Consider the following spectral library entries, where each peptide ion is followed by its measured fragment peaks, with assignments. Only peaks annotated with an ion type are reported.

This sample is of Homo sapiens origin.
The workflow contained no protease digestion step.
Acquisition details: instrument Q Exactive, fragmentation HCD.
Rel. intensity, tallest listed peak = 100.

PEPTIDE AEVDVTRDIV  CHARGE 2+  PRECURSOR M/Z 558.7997
    mz 84.045 abund 12 [imm(E-18)]
    mz 86.097 abund 100 [imm(L/I)]
    mz 88.040 abund 5 [imm(D)]
    mz 102.055 abund 17 [imm(E)]
    mz 118.086 abund 16 [y1]
    mz 173.092 abund 43 [a2]
    mz 201.087 abund 72 [b2]
    mz 231.170 abund 4 [y2]
    mz 300.156 abund 8 [b3]
    mz 415.182 abund 6 [b4]
    mz 603.347 abund 23 [y5]
    mz 702.415 abund 23 [y6]
    mz 799.431 abund 6 [y7-18]
    mz 817.441 abund 51 [y7]
    mz 886.422 abund 19 [b8]
    mz 916.511 abund 42 [y8]
Certainty: secure

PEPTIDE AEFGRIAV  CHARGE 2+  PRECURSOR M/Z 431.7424
    mz 72.081 abund 43 [imm(V)]
    mz 84.045 abund 6 [imm(E-18)]
    mz 86.097 abund 61 [imm(L/I)]
    mz 102.055 abund 26 [imm(E)]
    mz 118.086 abund 19 [y1]
    mz 120.081 abund 30 [imm(F)]
    mz 173.092 abund 86 [a2]
    mz 189.123 abund 6 [y2]
    mz 201.087 abund 56 [b2]
    mz 258.170 abund 6 [y5^2+]
    mz 331.703 abund 9 [y6^2+]
    mz 361.198 abund 3 [internal-FGR]
    mz 515.331 abund 29 [y5]
    mz 561.277 abund 4 [b5]
    mz 656.353 abund 4 [b6-18]
    mz 662.398 abund 100 [y6]
    mz 674.363 abund 4 [b6]
    mz 745.401 abund 5 [b7]
    mz 773.431 abund 3 [y7-18]
    mz 791.439 abund 4 [y7]
Certainty: secure

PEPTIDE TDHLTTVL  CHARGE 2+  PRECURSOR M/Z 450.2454
    mz 72.082 abund 63 [imm(V)]
    mz 74.061 abund 7 [a1]
    mz 86.097 abund 100 [imm(L/I)]
    mz 110.072 abund 7 [imm(H)]
    mz 132.102 abund 51 [y1]
    mz 173.129 abund 2 [internal-TV-28]
    mz 189.087 abund 3 [a2]
    mz 197.129 abund 2 [internal-LT-18]
    mz 201.124 abund 3 [internal-TV]
    mz 215.139 abund 7 [internal-LT]
    mz 217.081 abund 2 [b2]
    mz 231.171 abund 3 [y2]
    mz 251.149 abund 1 [internal-HL]
    mz 354.140 abund 3 [b3]
    mz 467.224 abund 5 [b4]
    mz 550.261 abund 2 [b5-18]
    mz 568.275 abund 3 [b5]
    mz 651.309 abund 13 [b6-18]
    mz 669.320 abund 7 [b6]
    mz 750.379 abund 7 [b7-18]
    mz 768.388 abund 3 [b7]
Certainty: secure

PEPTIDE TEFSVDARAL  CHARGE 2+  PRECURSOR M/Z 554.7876
    mz 84.045 abund 6 [imm(E-18)]
    mz 86.097 abund 62 [imm(L/I)]
    mz 102.055 abund 8 [imm(E)]
    mz 120.081 abund 33 [imm(F)]
    mz 132.102 abund 16 [y1]
    mz 159.076 abund 4 [internal-DA-28]
    mz 187.072 abund 5 [internal-DA]
    mz 203.103 abund 78 [a2]
    mz 207.112 abund 6 [internal-FS-28]
    mz 213.086 abund 3 [b2-18]
    mz 231.098 abund 98 [b2]
    mz 235.107 abund 8 [internal-FS]
    mz 359.238 abund 3 [y3]
    mz 378.163 abund 6 [b3]
    mz 430.278 abund 38 [y4]
    mz 430.734 abund 3 [y8-18^2+]
    mz 439.740 abund 5 [y8^2+]
    mz 447.188 abund 6 [b4-18]
    mz 465.201 abund 2 [b4]
    mz 545.305 abund 44 [y5]
    mz 644.373 abund 30 [y6]
    mz 731.404 abund 63 [y7]
    mz 878.473 abund 100 [y8]
    mz 977.470 abund 3 [b9]
Certainty: secure